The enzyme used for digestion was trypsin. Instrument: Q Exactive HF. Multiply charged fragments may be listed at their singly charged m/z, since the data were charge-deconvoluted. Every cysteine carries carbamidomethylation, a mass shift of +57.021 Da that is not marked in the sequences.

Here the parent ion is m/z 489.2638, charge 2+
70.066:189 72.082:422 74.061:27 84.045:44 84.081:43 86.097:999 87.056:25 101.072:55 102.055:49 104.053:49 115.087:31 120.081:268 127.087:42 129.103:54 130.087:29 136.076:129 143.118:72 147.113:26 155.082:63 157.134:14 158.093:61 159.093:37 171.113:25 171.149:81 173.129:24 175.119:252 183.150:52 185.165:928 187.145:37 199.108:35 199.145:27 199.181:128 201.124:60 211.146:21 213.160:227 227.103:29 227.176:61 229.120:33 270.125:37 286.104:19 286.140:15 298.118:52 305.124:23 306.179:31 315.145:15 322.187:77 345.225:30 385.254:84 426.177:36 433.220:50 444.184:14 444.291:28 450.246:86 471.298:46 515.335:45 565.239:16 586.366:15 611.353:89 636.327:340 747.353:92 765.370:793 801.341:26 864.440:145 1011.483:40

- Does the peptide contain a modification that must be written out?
  No, none to report.

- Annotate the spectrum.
  175.119: y1 +R
322.187: y2 +F
450.246: y3 +Q
636.327: y4 +W
765.370: y5 +E
864.440: y6 +V
213.160: b2 +LV
158.093: y1-17
433.220: y3-17
747.353: y5-18
185.165: a2
201.124: VE-28 internal
229.120: VE internal
315.145: WQ internal
72.082: immonium V
84.045: immonium E-18
86.097: immonium L/I
101.072: immonium Q
102.055: immonium E
120.081: immonium F
159.093: immonium W

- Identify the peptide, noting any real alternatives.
  1. LVEWQFR [99%]